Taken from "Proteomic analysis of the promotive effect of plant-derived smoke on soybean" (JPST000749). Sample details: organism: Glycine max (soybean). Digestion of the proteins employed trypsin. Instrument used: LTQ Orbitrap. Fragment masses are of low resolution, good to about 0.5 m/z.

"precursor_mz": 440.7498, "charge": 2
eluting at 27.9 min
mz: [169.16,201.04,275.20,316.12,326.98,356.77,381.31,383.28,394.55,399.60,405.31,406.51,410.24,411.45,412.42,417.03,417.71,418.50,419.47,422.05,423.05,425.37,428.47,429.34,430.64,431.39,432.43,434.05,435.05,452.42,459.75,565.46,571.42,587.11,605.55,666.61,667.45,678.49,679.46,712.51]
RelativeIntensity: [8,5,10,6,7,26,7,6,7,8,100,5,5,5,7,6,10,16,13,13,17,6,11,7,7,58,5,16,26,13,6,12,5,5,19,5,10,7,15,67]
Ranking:
#1 APFIAAYK (high, 99%)
Precursor error: -0.4 ppm; Matched intensity: 53%; Backbone bonds with an ion: 6 of 7; Measured neutral mass: 879.485 Da
Peak assignments:
169.16,b2
316.12,b3
356.77,y6++
381.31,y3
405.31,y7++
429.34,b4
431.39,precursor-H2O++
452.42,y4
565.46,y5
571.42,b6
712.51,y6